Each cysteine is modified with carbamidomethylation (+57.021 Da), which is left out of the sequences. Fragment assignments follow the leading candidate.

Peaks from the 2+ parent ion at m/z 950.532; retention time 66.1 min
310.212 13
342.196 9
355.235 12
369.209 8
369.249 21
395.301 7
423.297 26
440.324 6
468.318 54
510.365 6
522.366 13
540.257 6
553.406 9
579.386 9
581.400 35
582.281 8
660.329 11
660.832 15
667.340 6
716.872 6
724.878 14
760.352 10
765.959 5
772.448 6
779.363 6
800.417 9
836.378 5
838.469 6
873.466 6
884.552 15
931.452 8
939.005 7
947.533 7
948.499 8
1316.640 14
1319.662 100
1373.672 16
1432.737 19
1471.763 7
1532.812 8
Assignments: 1319.662 [y11]; 660.329 [y11 2+]; 1432.737 [y12]; 716.872 [y12 2+]; 369.249 [b4]; 468.318 [b5]; 581.400 [b6]; 440.324 [a5]; 553.406 [a6]; 310.212 [int(VLP)]; 660.832 [y11 2+ iso1]
Possible peptides: {"ALLAVLPPEEAFPYTIR": "tentative, 60%"}

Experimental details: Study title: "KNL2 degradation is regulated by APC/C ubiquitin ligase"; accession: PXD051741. The origin of the sample is Arabidopsis thaliana. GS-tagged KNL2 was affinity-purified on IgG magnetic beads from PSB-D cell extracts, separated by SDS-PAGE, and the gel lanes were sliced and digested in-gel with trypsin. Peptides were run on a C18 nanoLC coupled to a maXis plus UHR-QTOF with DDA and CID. The sample: extract: IgG bead affinity purification, in-gel tryptic digest. The proteins underwent trypsin digestion. Which instrument? maXis.